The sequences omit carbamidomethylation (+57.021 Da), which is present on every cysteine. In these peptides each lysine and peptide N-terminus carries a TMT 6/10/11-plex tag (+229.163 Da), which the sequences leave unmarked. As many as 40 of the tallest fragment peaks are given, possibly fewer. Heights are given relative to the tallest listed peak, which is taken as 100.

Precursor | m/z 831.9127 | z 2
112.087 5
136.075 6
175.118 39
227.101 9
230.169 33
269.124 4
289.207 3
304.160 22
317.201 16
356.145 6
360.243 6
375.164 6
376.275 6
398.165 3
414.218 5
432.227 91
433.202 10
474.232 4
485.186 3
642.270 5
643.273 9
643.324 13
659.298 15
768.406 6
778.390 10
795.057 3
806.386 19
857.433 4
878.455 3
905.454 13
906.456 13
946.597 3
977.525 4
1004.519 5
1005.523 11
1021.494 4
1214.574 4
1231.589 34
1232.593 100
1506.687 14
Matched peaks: y1 +R 175.12 | y2 +E 304.16 | y3 +E 433.20 | y5 +PE 659.30 | y7 +VV 857.43 | y10 +PNY 1231.59 | b1 +S 317.20 | b2 +D 432.23 | b4 +PN 643.32 | b5 +Y 806.39 | b6 +V 905.45 | b7 +V 1004.52 | y5-NH3 642.27 | y10-NH3 1214.57 | b2-H2O 414.22 | a1 289.21 | a5 778.39 | PE internal 227.10 | PEE internal 356.15 | PNY internal 375.16 | PNYV internal 474.23 | PEEE internal 485.19 | imm R-NH3 112.09 | imm Y 136.08 | cleaved tag 230.17 | b6 M+1 906.46
Potential peptides:
#1 SDPNYVVPEEER | 0.99
Mods: only the fixed ones
Bond coverage: 9 of 11
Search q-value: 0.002
Precursor neutral mass: 1661.811 Da
Order not fixed by the main ion series: P3-N4, P8-E9

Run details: Species: Chlamydomonas reinhardtii. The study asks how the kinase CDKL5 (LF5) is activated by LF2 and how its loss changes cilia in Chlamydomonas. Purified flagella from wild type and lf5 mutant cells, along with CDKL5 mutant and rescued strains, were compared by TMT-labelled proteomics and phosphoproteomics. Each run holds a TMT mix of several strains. Peptides were generated by digestion with trypsin. Fragmentation was carried out by HCD.